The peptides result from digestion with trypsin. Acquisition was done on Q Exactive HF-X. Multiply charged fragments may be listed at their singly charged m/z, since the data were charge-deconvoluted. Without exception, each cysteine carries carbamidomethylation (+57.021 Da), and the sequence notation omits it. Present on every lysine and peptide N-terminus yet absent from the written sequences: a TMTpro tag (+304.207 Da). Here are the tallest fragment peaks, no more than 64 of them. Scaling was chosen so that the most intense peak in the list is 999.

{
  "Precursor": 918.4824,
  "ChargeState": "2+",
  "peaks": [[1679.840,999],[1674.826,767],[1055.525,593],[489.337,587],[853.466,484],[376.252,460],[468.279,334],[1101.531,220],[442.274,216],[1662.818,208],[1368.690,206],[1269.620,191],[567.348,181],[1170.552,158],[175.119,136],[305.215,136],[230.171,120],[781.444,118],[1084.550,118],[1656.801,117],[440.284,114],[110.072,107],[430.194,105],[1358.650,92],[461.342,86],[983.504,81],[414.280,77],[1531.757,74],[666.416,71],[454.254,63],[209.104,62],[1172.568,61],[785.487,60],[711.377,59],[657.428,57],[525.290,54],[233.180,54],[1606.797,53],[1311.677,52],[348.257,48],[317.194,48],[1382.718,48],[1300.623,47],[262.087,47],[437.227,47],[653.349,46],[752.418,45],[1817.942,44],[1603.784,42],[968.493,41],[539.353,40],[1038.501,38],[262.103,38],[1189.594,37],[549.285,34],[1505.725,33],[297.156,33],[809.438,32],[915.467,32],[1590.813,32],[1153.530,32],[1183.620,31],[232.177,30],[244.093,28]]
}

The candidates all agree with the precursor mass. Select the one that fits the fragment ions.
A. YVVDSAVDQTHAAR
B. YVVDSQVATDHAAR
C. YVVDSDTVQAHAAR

Option C: YVVDSDTVQAHAAR.

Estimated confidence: confident
Assigned peaks:
m/z 110.07: imm H
m/z 175.12: y1
m/z 209.10: int(AH)
m/z 305.22: intact tag
m/z 317.19: y3
m/z 437.23: y4-NH3
m/z 440.28: a1
m/z 454.25: y4
m/z 468.28: b1
m/z 525.29: y5
m/z 539.35: a2
m/z 567.35: b2
m/z 653.35: y6
m/z 666.42: b3
m/z 752.42: y7
m/z 781.44: b4
m/z 853.47: y8
m/z 968.49: y9
m/z 983.50: b6
m/z 1038.50: y10-NH3
m/z 1055.53: y10
m/z 1084.55: b7
m/z 1153.53: y11-NH3
m/z 1170.55: y11
m/z 1183.62: b8
m/z 1269.62: y12
m/z 1311.68: b9
m/z 1368.69: y13
m/z 1382.72: b10
m/z 1590.81: b12